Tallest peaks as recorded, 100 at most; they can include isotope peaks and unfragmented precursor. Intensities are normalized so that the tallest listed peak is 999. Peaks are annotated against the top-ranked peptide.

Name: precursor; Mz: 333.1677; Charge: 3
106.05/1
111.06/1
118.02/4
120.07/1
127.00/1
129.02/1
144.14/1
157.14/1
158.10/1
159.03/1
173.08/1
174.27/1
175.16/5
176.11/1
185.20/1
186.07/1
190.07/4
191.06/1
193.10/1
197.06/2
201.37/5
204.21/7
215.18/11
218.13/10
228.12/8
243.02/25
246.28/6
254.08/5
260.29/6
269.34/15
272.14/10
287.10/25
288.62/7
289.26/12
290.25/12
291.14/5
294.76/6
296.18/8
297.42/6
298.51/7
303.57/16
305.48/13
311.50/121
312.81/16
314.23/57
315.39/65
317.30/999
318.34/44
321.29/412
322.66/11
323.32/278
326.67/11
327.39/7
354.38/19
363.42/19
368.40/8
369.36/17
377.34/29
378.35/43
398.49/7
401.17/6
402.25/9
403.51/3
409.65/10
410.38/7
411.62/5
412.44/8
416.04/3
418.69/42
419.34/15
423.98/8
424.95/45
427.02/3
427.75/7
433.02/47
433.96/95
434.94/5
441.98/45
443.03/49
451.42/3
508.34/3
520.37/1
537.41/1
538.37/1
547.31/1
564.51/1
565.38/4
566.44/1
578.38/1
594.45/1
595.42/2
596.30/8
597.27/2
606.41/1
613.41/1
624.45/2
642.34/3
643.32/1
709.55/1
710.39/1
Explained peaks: 321.29 = y5^2 | 433.96 = y7-18^2 | 378.35 = y6^2 | 243.02 = b2
Match: IEISELNR with an aluminium ion in place of three protons (+23.958 Da) (unlocalised) (85%)

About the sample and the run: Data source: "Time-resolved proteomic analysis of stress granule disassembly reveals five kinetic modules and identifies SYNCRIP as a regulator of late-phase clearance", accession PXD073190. The sample material stems from Homo sapiens. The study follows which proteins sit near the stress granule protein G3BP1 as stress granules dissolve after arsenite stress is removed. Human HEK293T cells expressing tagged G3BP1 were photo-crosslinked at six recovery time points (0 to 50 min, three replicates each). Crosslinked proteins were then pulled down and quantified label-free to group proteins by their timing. Conditions of this sample: strain: HEK293T; material: stress granule cores (cells); genotype: Halo-FLAG-G3BP1 expression; treatment: sodium arsenite stress then recovery, VL1 UV crosslinking; dose: 300 µM arsenite, 30 min; extract: anti-FLAG immunoprecipitation of G3BP1-proximal proteins. The proteins were cleaved with trypsin. The fragmentation method was CID, and the measurements were made on LTQ Orbitrap. MS2 resolution: low (0.5 m/z tolerance).